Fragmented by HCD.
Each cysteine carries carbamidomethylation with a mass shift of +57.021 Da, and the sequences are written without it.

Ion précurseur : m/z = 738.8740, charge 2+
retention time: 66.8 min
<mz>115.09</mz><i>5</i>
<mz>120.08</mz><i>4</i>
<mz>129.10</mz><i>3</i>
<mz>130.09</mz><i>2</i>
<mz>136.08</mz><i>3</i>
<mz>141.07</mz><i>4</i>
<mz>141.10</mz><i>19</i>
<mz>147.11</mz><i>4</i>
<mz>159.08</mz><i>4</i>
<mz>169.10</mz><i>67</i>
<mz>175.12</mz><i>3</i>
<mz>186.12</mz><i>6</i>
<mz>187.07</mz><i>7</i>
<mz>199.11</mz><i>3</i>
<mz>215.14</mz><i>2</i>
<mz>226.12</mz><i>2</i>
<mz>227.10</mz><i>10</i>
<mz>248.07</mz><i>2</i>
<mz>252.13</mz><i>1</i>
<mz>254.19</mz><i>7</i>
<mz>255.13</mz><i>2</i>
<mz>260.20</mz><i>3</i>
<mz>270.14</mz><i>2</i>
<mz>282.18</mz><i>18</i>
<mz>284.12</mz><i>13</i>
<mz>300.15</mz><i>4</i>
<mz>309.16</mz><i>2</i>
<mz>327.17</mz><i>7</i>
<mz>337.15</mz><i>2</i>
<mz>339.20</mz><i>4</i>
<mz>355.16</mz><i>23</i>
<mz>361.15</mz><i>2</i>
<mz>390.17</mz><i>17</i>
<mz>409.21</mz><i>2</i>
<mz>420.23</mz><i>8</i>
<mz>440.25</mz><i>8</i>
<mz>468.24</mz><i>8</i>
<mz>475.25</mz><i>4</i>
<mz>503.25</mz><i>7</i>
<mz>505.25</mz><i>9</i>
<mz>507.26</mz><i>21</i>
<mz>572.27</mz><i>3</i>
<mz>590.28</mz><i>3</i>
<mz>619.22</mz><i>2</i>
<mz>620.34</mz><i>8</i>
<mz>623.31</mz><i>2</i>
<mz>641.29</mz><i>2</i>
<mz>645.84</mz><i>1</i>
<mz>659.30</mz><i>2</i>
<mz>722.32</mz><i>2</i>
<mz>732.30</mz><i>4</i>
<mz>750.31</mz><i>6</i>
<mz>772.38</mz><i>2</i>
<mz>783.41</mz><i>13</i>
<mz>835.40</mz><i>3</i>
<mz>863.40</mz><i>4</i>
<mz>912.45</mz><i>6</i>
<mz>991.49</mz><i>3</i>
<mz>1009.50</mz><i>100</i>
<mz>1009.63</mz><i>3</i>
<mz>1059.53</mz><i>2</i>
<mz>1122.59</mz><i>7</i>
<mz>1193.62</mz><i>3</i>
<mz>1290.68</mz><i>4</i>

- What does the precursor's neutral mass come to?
  Evaluating 2 × (m/z − 1.00728) gives 1475.733 Da.

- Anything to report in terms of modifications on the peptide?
  Nope.

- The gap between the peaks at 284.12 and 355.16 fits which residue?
  Spacing 71.04 -> alanine (A), residue mass 71.04.

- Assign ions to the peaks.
  147.11 y1, 260.20 y2, 420.23 y3, 507.26 y4, 620.34 y5, 783.41 y6, 912.45 y7, 1009.50 y8, 505.25 y8^2, 1122.59 y9, 1193.62 y10, 1290.68 y11, 645.84 y11^2, 187.07 b2, 284.12 b3, 355.16 b4, 468.24 b5, 129.10 y1-H2O, 130.09 y1-NH3, 991.49 y8-H2O, 337.15 b4-H2O, 159.08 a2, 327.17 a4, 440.25 a5, 141.10 int. PA-CO, 169.10 int. PA, 199.11 int. EP-CO, 227.10 int. EP, 248.07 int. SC, 282.18 int. PAI, 361.15 int. ISC, 390.17 int. PEY, 503.25 int. IPEY, 590.28 int. PEYIS, 750.31 int. PEYISC, 136.08 Y immonium

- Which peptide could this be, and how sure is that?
  GEPAIPEYISCLK, 99%

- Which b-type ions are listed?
  b2, b3, b4 and b5.

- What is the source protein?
  Endoribonuclease LACTB2 (LACTB2, Q53H82), residues 48 to 60.

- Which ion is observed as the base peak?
  m/z 1009.50 represents y8, namely the last 8 residues (PEYISCLK), charge 1+.

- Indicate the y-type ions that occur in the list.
  y1, y2, y3, y4, y5, y6, y7, y8, y9, y10 and y11.